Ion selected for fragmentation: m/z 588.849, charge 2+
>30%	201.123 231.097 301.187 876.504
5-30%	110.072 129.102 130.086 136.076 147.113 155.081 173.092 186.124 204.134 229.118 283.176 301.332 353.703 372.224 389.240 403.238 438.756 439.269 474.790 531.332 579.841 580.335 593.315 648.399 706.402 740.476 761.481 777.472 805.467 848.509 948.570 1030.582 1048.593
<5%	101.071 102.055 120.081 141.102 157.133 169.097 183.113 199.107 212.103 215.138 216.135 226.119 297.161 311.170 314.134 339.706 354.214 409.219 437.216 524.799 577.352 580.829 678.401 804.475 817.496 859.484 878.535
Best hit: DIAHRIVAPGK (high, 90%)
Theoretical neutral mass: 1175.6775 Da
Matched intensity: 82%
Backbone bonds with an ion: 10 of 10
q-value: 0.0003
Specificity: one end was not made by the enzyme
Residues whose order the peaks leave open: none
Peak assignments: {"301.187": "y3", "876.504": "b8", "201.123": "a2", "129.102": "y1-H2O", "147.113": "y1", "805.467": "b7", "372.224": "y4", "848.509": "a8", "204.134": "y2", "474.790": "y9 2+", "438.756": "b8 2+", "229.118": "b2", "948.570": "y9", "439.269": "y8 2+", "130.086": "y1-NH3", "531.332": "y10 2+", "110.072": "imm. H", "777.472": "a7", "283.176": "y3-H2O", "593.315": "b5", "1030.582": "b10", "580.335": "prec-NH3 2+", "353.703": "b6 2+", "740.476": "y7", "403.238": "b7 2+", "706.402": "b6", "579.841": "prec-H2O 2+", "155.081": "internal-PG", "186.124": "y2-H2O", "354.214": "y4-H2O", "859.484": "b8-NH3", "297.161": "b5 2+", "678.401": "a6", "409.219": "a4", "141.102": "internal-AP-CO", "437.216": "b4", "226.119": "internal-APG", "169.097": "internal-AP"}

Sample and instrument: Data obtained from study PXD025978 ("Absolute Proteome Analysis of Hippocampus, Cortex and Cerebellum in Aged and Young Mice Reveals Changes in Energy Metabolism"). Sample source (organism): Mus musculus. Peptides were generated by digestion with trypsin. The mass spectrometer used was Q Exactive HF, with HCD as the fragmentation method.